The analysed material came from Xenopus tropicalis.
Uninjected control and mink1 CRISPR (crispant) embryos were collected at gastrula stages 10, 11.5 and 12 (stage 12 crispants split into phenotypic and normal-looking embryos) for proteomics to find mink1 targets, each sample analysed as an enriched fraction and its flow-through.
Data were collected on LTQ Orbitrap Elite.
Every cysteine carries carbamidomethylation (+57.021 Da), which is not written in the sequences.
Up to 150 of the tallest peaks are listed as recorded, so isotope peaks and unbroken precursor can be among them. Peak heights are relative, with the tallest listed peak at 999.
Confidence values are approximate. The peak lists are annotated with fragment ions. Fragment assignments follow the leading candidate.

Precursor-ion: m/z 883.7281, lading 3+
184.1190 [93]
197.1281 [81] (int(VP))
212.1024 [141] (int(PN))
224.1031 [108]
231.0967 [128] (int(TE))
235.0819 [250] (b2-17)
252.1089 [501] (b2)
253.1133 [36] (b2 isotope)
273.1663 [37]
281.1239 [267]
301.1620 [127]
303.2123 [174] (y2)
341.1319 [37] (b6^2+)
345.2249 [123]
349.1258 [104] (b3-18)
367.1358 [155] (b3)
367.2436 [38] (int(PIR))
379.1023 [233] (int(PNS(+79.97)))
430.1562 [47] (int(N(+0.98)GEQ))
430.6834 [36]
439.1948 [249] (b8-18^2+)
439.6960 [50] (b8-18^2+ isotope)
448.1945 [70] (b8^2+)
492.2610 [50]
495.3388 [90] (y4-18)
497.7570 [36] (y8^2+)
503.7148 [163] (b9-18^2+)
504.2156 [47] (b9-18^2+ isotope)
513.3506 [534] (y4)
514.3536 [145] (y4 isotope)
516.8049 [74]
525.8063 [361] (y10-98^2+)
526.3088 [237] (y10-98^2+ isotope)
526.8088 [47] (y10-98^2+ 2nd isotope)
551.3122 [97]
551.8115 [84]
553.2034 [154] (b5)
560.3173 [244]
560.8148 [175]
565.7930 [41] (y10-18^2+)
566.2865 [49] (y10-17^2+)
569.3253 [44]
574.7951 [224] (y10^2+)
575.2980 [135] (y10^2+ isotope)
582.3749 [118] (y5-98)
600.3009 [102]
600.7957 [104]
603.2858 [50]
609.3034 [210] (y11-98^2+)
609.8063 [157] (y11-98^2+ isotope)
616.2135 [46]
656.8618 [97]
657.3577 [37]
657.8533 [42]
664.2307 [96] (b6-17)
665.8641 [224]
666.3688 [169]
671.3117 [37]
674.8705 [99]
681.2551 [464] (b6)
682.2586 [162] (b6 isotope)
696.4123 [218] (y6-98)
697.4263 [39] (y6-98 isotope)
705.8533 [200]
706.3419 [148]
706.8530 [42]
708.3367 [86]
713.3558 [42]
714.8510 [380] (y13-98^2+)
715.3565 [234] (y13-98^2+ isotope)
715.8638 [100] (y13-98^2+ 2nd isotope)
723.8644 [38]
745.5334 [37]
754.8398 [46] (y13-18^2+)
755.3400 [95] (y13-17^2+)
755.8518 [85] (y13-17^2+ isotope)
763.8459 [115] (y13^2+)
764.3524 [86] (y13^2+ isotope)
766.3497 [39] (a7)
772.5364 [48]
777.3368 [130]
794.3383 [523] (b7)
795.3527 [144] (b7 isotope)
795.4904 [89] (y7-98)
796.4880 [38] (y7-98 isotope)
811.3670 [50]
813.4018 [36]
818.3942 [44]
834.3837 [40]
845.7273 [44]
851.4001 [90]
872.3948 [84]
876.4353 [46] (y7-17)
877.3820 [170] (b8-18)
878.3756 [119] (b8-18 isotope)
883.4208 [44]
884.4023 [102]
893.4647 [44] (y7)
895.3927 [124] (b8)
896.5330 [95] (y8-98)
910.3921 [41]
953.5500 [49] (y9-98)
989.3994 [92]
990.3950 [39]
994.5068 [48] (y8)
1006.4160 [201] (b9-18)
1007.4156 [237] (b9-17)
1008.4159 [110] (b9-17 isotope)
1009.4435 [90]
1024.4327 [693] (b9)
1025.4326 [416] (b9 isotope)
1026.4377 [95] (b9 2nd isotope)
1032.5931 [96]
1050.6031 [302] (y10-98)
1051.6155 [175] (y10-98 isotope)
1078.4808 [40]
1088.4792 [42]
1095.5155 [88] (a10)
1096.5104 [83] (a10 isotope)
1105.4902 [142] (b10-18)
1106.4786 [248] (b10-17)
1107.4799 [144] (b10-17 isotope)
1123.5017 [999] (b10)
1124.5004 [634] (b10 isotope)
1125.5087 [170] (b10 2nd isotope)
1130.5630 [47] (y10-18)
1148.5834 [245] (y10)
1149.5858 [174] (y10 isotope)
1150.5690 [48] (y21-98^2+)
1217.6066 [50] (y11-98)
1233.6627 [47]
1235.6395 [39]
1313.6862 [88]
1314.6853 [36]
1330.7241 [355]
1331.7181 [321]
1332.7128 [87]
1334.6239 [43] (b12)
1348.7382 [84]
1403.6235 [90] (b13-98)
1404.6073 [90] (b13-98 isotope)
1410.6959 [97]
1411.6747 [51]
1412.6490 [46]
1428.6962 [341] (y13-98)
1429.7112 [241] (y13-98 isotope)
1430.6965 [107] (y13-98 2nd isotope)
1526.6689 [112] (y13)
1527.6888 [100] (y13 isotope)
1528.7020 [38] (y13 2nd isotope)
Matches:
- NHN(+0.98)GEQITEVPNS(+79.97)PGTVNS(+79.97)PIRK (prob. 98%)
Formula: C104H171N33O44P2 | Monoisotopic mass: 2648.1633 Da | Matched intensity: 73% | Order not fixed by the main ion series: N1-H2, G4-E5, P11-N12, P14-G15, V17-S19, P20-I21, R22-K23